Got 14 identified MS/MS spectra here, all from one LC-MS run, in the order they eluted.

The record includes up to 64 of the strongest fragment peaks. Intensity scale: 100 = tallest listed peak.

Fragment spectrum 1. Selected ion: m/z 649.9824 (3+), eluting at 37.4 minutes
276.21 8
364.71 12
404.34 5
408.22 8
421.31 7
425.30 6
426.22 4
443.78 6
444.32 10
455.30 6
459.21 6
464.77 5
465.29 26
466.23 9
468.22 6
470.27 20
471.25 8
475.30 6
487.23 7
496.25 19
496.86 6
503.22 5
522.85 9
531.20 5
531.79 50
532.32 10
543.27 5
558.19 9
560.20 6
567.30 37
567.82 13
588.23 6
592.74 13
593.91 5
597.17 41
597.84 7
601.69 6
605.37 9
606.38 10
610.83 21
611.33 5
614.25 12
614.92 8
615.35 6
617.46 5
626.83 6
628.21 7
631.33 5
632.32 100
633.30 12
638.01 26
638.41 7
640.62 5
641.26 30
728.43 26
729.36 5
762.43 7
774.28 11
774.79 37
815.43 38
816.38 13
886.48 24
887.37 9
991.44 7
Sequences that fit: {"[TMTpro]-VADGDGDGAASPQEAQR": "near certain"}
Modifications: a TMTpro tag on the N-terminus
Formula: C72[13C]7H127N23[15N]2O32
Species: Streptomyces formicae
Identified fragments: y6++ at 364.71, b1 at 404.34, y7++ at 408.22, y8++ at 443.78, y9-H2O++ at 470.27, b2 at 475.30, b8++ at 496.25, y4 at 503.22, b9-H2O++ at 522.85, b9++ at 531.79, b10++ at 567.30, b11++ at 610.83, y5-NH3 at 614.25, y5 at 631.33, y6 at 728.43, y6 isotope at 729.36, b5 at 762.43, y7 at 815.43, y7 isotope at 816.38, y8 at 886.48, y8 isotope at 887.37, b8 at 991.44

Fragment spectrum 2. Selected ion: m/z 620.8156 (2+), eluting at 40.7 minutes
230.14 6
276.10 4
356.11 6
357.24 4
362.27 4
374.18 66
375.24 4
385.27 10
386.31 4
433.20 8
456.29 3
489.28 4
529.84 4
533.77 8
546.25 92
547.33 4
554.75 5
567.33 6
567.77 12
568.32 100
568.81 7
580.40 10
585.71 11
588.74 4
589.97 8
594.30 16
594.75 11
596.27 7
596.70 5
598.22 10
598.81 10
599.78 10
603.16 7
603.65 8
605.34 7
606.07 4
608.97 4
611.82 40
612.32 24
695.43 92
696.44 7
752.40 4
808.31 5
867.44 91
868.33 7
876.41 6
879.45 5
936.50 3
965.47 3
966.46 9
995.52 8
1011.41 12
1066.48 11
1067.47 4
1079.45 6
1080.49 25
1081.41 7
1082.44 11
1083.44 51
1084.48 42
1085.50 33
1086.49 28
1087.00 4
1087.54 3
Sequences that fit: {"[TMTpro]-GAFDGDQAR": "near certain"}
Modifications: a TMTpro tag on the N-terminus
Formula: C46[13C]7H82N14[15N]2O18
Species: Streptomyces formicae
Identified fragments: y3-H2O at 356.11, b1 at 362.27, y3 at 374.18, y3 isotope at 375.24, b2 at 433.20, y4 at 489.28, y5 at 546.25, y5 isotope at 547.33, b3 at 580.40, precursor-H2O++ at 611.82, b4 at 695.43, b4 isotope at 696.44, b5 at 752.40, y7 at 808.31, b6 at 867.44, b6 isotope at 868.33, y8 at 879.45, b7 at 995.52, b8 at 1066.48, b8 isotope at 1067.47

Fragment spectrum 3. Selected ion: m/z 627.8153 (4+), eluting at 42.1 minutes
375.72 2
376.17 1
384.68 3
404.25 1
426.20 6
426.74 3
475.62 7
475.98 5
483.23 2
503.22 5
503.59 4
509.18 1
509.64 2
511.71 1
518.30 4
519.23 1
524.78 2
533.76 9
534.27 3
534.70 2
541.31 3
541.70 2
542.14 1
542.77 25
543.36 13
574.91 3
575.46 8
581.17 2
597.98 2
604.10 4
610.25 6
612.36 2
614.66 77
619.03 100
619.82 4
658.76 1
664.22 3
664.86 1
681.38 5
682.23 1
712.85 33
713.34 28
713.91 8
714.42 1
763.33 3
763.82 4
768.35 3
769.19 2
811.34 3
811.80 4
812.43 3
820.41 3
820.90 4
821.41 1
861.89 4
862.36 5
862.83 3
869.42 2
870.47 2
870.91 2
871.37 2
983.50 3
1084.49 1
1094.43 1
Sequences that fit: {"[TMTpro]-VNYSTNTPGQSQEHTGTQVR": "very likely"}
Modifications: a TMTpro tag on the N-terminus
Formula: C98[13C]7H167N31[15N]2O38
Species: Streptomyces formicae
Identified fragments: y4 at 503.22, b2 at 518.30, b2 isotope at 519.23, b7++ at 542.77, y5-NH3 at 543.36, b3 at 681.38, b3 isotope at 682.23, y13++ at 712.85, y14++ at 763.33, b4 at 768.35, b4 isotope at 769.19, y15++ at 820.41, b5 at 869.42, b5 isotope at 870.47, b6 at 983.50

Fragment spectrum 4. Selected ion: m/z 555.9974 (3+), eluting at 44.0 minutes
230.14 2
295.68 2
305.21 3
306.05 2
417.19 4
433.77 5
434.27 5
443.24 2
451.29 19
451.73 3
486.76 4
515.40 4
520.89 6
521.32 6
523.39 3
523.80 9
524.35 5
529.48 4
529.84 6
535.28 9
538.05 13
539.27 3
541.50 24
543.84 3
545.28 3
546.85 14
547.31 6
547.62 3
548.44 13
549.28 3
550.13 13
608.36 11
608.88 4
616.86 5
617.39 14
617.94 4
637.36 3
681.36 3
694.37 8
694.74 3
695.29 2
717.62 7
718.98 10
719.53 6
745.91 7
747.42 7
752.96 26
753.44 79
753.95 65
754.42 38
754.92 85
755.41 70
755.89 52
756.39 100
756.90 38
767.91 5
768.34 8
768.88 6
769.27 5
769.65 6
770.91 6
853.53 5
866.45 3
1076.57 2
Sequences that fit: {"[TMTpro]-ERPITAGGEK[TMTpro]": "very likely"}
Modifications: a TMTpro tag on the N-terminus and a TMTpro tag on K10
Formula: C60[13C]14H126N16[15N]4O22
Identified fragments: y6++ at 433.77, y1 or b5++ at 451.29, b6++ at 486.76, b7++ at 515.40, b8-NH3++ or b8-H2O++ at 535.28, b8++ at 543.84, precursor-H2O+++ at 550.13, y9++ at 616.86, y3 at 637.36, y4 at 694.37, y6 at 866.45, y8 at 1076.57

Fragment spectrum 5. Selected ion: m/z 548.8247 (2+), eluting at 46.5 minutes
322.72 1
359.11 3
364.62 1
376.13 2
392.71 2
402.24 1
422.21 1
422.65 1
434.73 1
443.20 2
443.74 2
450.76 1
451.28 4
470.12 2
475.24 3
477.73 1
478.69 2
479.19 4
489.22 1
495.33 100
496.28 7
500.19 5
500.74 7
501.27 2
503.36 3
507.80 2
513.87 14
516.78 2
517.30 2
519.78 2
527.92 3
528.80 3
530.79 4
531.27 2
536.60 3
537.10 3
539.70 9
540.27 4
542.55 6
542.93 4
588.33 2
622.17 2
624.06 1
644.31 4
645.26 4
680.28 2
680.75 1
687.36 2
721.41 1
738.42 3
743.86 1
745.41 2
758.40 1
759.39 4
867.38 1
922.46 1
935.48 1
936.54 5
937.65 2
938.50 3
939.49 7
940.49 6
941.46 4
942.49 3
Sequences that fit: {"[TMTpro]-AVVGQYR": "very likely"}
Modifications: a TMTpro tag on the N-terminus
Formula: C43[13C]7H82N12[15N]2O13
Species: Streptomyces formicae
Identified fragments: b2 at 475.24, precursor-H2O++ at 539.70, b5 at 759.39

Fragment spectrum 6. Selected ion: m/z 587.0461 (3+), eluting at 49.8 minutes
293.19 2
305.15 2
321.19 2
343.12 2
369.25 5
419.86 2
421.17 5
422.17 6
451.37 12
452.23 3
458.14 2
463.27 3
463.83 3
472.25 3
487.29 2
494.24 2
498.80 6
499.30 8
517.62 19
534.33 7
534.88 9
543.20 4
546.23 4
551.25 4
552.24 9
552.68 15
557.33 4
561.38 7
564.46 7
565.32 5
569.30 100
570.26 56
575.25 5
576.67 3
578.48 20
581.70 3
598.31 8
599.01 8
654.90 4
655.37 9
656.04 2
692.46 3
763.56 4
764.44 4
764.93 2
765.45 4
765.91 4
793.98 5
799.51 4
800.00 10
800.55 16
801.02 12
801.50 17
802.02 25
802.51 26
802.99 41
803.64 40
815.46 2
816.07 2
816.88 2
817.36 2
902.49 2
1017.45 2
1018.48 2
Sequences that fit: {"[TMTpro]-K[TMTpro]TSAAQIK[TMTpro]": "very likely"}
Modifications: a TMTpro tag on the N-terminus, a TMTpro tag on K1 and a TMTpro tag on K8
Formula: C60[13C]21H142N14[15N]6O21
Species: Streptomyces formicae
Identified fragments: y1 at 451.37, y1 isotope at 452.23, b4++ at 498.80, b5++ at 534.33, y2 at 564.46, b7++ at 655.37, y3 at 692.46, y4 at 763.56

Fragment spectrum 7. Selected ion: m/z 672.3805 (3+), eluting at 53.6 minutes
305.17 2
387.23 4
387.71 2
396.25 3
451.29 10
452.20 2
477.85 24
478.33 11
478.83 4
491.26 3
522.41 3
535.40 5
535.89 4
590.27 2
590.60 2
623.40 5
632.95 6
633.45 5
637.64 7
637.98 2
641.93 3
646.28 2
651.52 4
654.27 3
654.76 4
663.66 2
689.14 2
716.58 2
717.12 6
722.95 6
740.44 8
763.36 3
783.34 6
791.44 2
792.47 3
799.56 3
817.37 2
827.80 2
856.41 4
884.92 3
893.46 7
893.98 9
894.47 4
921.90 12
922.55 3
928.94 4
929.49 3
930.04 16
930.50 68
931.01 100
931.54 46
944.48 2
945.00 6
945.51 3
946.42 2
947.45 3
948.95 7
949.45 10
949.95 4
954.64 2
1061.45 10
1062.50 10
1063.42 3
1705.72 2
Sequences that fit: {"[TMTpro]-GEYYEDAK[TMTpro]K[TMTpro]": "very likely"}
Modifications: a TMTpro tag on the N-terminus, a TMTpro tag on K8 and a TMTpro tag on K9
Formula: C73[13C]21H146N14[15N]6O27
Species: Streptomyces formicae
Identified fragments: y1 at 451.29, y1 isotope at 452.20, y3++ at 477.85, b2 at 491.26, y4++ at 535.40, b3 at 654.27, b4 at 817.37, y3 at 954.64, b6 at 1061.45

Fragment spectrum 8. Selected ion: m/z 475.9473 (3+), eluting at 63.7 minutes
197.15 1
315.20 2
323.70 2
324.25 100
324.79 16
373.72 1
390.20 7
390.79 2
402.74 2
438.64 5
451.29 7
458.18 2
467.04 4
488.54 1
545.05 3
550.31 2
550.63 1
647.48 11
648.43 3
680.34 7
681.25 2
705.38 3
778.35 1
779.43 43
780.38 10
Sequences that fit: {"[TMTpro]-MDEVPVK[TMTpro]": "near certain"}
Modifications: a TMTpro tag on the N-terminus and a TMTpro tag on K7
Formula: C51[13C]14H110N10[15N]4O18S
Species: Streptomyces formicae
Identified fragments: y3++ at 324.25, b4++ at 390.20, y1 at 451.29, y3 at 647.48, y3 isotope at 648.43, b3 at 680.34, b3 isotope at 681.25, b4 at 779.43, b4 isotope at 780.38

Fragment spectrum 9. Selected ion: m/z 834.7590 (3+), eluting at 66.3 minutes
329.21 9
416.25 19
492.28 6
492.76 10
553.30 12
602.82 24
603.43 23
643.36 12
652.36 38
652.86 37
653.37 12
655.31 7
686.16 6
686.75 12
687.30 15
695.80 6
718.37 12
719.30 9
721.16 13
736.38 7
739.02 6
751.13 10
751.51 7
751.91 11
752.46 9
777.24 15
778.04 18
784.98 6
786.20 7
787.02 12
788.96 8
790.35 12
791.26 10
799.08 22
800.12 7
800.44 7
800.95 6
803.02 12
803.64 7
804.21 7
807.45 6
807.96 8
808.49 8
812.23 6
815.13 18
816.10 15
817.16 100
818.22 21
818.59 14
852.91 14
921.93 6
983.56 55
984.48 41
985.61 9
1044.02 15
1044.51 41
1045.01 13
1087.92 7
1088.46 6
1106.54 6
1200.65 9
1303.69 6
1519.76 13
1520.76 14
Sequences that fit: {"[TMTpro]-ENGEELEVVSEPGSVQVSPGR": "very likely"}
Modifications: a TMTpro tag on the N-terminus
Formula: C99[13C]7H173N27[15N]2O40
Species: Streptomyces formicae
Identified fragments: y3 at 329.21, y4 at 416.25, y10++ at 492.76, b7++ at 553.30, y6 at 643.36, b9++ at 652.36, b10++ at 695.80, b11-H2O++ at 751.51, y10 at 983.56, y10 isotope at 984.48, b17++ at 1044.51, b7-NH3 at 1088.46, b9 at 1303.69, b11 at 1519.76, b11 isotope at 1520.76

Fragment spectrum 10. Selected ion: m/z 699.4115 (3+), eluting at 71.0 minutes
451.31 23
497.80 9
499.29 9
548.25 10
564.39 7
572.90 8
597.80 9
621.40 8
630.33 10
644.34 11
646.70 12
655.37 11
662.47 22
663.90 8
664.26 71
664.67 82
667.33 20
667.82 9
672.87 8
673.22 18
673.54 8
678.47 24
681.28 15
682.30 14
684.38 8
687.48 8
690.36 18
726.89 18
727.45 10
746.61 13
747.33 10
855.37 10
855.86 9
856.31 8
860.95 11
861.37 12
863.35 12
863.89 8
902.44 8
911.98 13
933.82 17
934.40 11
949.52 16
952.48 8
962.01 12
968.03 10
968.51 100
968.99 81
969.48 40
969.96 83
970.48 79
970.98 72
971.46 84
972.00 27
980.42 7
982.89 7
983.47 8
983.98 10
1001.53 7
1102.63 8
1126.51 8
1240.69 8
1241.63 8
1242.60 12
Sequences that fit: {"[TMTpro]-AK[TMTpro]GETVEEISGLVR": "very likely"}
Modifications: a TMTpro tag on the N-terminus and a TMTpro tag on K2
Formula: C79[13C]14H160N20[15N]4O29
Species: Streptomyces formicae
Identified fragments: b4++ at 497.80, y6 at 644.34, b7++ at 662.47, b8++ at 726.89, b11++ at 855.37, y13++ at 861.37, y8 at 902.44, b12++ at 911.98, b13++ at 962.01, y9-H2O at 983.47, y9 at 1001.53, y10 at 1102.63

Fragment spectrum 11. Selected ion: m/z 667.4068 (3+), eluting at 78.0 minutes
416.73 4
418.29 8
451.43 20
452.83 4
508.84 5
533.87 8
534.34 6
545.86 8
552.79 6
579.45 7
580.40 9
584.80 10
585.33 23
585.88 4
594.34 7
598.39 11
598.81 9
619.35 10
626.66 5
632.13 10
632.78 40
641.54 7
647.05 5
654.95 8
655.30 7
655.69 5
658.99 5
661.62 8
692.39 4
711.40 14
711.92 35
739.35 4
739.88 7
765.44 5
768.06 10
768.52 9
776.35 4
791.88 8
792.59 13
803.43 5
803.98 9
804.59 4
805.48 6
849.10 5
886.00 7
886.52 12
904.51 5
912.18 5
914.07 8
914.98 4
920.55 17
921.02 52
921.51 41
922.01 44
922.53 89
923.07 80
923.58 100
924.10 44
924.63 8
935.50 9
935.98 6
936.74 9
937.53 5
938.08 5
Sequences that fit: {"[TMTpro]-IK[TMTpro]SEELLLAYGR": "very likely"}
Modifications: a TMTpro tag on the N-terminus and a TMTpro tag on K2
Formula: C79[13C]14H156N18[15N]4O25
Species: Streptomyces formicae
Identified fragments: b1 at 418.29, y5 at 579.45, b5++ at 598.39, b6++ at 654.95, precursor-H2O+++ at 661.62, y6 at 692.39, b7++ at 711.92, b8++ at 768.06, y11++ at 791.88, b9++ at 803.98, y7 at 805.48, b3-NH3 at 920.55

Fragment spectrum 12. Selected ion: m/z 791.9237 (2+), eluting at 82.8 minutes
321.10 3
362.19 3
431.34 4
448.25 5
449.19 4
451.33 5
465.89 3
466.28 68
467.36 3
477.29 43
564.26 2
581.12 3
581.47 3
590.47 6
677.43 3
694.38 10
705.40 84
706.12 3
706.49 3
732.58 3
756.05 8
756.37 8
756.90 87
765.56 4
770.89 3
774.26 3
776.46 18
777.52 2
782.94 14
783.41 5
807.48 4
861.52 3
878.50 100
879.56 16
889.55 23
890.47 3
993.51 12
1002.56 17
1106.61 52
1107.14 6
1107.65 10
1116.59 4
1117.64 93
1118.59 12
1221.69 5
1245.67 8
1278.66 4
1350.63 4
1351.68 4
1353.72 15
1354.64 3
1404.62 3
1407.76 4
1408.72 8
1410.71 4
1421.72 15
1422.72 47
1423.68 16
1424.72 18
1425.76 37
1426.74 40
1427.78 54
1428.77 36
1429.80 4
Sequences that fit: {"[TMTpro]-GDIDAILDQYR": "near certain"}
Modifications: a TMTpro tag on the N-terminus
Formula: C63[13C]7H112N16[15N]2O23
Species: Streptomyces formicae
Identified fragments: y2-NH3 at 321.10, b1 at 362.19, y3-H2O at 448.25, y3 at 466.28, y3 isotope at 467.36, b2 at 477.29, y4-NH3 at 564.26, b3 at 590.47, y5 at 694.38, b4 at 705.40, b5 at 776.46, b5 isotope at 777.52, precursor-H2O++ at 782.94, y6 at 807.48, y7 at 878.50, y7 isotope at 879.56, b6 at 889.55, b6 isotope at 890.47, y8 at 993.51, b7 at 1002.56, y9 at 1106.61, b8 at 1117.64, b8 isotope at 1118.59, y10 at 1221.69, b9 at 1245.67, b10 at 1408.72

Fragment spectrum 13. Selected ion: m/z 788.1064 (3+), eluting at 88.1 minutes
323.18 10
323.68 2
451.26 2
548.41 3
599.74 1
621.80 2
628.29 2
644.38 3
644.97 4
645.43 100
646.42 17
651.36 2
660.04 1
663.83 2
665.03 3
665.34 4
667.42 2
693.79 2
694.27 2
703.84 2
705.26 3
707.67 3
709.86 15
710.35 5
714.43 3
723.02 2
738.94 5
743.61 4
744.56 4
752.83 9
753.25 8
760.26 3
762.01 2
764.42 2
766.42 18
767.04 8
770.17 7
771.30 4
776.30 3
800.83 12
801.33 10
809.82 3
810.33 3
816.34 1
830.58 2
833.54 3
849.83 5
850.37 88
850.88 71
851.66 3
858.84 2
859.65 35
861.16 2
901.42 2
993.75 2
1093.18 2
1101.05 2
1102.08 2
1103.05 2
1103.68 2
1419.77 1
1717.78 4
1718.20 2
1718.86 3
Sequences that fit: {"[TMTpro]-AQGTGGNFAFYLSVPPK[TMTpro]": "near certain"}
Modifications: a TMTpro tag on the N-terminus and a TMTpro tag on K17
Formula: C98[13C]14H170N22[15N]4O29
Species: Streptomyces formicae
Identified fragments: y3++ at 323.18, y2 at 548.41, b4-H2O at 644.38, y3 at 645.43, y3 isotope at 646.42, b11++ at 709.86, y4 at 744.56, b12++ at 766.42, b6 at 776.30, b13-H2O++ at 800.83, b13++ at 809.82, b14-H2O++ at 850.37, y13++ at 850.88, b14++ at 859.65, b14 at 1717.78

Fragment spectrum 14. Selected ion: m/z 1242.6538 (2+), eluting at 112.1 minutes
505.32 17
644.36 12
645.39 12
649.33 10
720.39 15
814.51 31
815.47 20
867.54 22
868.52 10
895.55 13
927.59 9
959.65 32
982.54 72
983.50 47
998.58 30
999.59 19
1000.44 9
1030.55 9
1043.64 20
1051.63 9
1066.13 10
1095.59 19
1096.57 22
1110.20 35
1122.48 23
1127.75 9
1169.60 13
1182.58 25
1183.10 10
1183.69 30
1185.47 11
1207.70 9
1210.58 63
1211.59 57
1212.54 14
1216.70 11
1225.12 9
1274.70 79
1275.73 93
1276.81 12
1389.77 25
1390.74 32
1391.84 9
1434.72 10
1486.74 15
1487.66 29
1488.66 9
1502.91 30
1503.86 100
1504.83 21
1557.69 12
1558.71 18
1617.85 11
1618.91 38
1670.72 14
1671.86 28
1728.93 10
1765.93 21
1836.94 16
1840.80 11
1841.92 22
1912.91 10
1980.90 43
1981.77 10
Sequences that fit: {"[TMTpro]-AEGSAFDIDFEALGIALDLGR": "near certain"}
Modifications: a TMTpro tag on the N-terminus
Formula: C105[13C]7H175N25[15N]2O36
Species: Streptomyces formicae
Identified fragments: b2 at 505.32, y6 at 644.36, b4 at 649.33, b5 at 720.39, y8 at 814.51, y8 isotope at 815.47, b6 at 867.54, b6 isotope at 868.52, y9 at 927.59, b7 at 982.54, b7 isotope at 983.50, y10 at 998.58, y10 isotope at 999.59, b8 at 1095.59, y11 at 1127.75, a9 at 1182.58, b9 at 1210.58, b9 isotope at 1211.59, y12 at 1274.70, y13 at 1389.77, b11 at 1486.74, y14 at 1502.91, b12 at 1557.69, y15 at 1617.85, b13 at 1670.72

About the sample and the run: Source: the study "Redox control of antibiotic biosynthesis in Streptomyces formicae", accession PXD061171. Taxon: Streptomyces formicae. Sample details: material: whole-cell biomass; medium: SFM agar; time: 5 days growth. The digestion used trypsin. The instrument was Orbitrap Eclipse, and the fragmentation method was CID. Fragments were measured at unit resolution, so match them within 0.5 m/z.